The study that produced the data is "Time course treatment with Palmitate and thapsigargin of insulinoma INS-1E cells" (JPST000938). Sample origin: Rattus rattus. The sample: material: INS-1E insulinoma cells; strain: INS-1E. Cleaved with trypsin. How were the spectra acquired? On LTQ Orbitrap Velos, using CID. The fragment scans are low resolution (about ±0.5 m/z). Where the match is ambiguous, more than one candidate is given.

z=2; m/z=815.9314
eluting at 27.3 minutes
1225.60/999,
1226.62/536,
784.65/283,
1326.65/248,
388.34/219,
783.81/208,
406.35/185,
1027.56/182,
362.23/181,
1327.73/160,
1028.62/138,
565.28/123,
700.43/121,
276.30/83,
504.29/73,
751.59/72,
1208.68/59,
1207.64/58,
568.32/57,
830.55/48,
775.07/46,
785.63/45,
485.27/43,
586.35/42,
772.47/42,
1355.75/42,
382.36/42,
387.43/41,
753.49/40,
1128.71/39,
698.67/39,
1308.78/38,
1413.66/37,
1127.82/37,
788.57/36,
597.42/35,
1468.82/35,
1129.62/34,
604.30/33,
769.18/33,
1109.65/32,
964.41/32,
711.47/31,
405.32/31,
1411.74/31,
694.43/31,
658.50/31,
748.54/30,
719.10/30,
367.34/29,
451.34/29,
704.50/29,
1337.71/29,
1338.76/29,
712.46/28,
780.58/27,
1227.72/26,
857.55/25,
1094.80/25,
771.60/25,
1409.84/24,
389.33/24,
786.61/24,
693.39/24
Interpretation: [iTRAQ8plex]-TPTPEPAEVETR, near certain
PTMs: an iTRAQ 8-plex tag on the N-terminus; Bonds covered: 8 of 11; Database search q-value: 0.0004; Protein match: Nuclear receptor-binding protein (Nrbp1, A0A8I6GAD6); Measured neutral mass: 1629.848 Da; Residues the ladder does not order: P4-E5, A7-E8, T11-R12
Peaks accounted for: 276.30: y2, 388.34: y3-NH3, 389.33: y3-NH3 isotope, 405.32: y3, 406.35: b1, 485.27: b2-H2O, 504.29: y4, 565.28: y10++, 586.35: b3-H2O, 704.50: y6, 830.55: b5, 1027.56: y9, 1028.62: y9 isotope, 1109.65: b8-H2O, 1128.71: y10, 1129.62: y10 isotope, 1207.64: y11-H2O, 1225.60: y11, 1337.71: b10-H2O, 1355.75: b10